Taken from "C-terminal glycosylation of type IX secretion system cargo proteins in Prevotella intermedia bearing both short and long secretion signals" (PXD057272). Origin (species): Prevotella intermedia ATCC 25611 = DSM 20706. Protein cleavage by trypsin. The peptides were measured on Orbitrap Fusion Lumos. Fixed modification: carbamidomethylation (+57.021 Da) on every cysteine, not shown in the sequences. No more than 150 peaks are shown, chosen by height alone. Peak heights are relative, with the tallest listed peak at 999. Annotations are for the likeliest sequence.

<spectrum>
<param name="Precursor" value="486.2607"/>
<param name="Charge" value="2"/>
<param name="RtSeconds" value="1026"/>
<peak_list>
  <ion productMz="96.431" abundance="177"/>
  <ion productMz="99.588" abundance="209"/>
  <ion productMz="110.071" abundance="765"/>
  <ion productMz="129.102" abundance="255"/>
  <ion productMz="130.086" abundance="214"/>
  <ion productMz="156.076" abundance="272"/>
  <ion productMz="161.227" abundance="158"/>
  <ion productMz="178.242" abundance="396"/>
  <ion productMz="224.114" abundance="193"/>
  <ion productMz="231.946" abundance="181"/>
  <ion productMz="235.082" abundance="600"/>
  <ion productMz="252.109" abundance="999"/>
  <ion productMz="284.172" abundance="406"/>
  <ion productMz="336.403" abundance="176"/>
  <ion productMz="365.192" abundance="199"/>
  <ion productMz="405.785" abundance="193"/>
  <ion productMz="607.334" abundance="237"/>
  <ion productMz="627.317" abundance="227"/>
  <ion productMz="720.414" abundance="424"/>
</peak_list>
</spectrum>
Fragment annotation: immonium H 110.071, y1-H2O 129.102, y1-NH3 130.086, a2 224.114, b2-NH3 235.082, b2 252.109, y2 284.172, b3 365.192, y5 607.334, y6 720.414
Call: NHLVSHHK (fairly high)
Modified residues: none
Elemental formula: C42H66N16O11
Precursor mass error: -2.9 ppm
Bond coverage: 3 of 7
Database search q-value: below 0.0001
Measured neutral mass: 970.507 Da